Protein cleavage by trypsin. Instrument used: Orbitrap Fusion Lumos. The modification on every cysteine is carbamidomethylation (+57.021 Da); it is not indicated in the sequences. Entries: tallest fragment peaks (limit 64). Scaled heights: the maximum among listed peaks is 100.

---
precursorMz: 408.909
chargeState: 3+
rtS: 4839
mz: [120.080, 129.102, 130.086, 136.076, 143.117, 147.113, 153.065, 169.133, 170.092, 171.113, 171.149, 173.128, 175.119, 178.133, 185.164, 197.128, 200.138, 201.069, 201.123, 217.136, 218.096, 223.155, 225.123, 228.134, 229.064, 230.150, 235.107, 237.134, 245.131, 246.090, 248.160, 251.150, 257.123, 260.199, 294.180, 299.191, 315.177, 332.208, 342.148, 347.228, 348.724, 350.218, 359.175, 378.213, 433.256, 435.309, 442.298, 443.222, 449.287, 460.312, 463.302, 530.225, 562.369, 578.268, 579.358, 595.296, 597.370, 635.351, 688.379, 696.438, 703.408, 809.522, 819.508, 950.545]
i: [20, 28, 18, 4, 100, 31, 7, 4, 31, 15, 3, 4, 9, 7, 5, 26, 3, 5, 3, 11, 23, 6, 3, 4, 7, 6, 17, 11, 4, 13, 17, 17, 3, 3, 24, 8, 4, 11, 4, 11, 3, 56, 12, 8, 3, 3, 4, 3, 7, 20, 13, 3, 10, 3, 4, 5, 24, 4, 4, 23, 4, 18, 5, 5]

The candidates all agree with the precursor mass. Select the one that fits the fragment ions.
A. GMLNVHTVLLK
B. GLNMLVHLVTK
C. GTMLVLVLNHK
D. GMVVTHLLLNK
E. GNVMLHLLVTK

B: GLNMLVHLVTK.

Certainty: 99%
Marked peaks: y1-H2O (129.102), y1-NH3 (130.086), a2 (143.117), y1 (147.113), b2 (171.113), y2-H2O (230.150), y2 (248.160), y5 2+ (299.191), y3 (347.228), y6 2+ (348.724), internal LVH (350.218), internal LNM (359.175), y4-H2O (442.298), internal VHLV (449.287), y4 (460.312), internal LVHL (463.302), y5-H2O (579.358), y5 (597.370), y6 (696.438), y7 (809.522)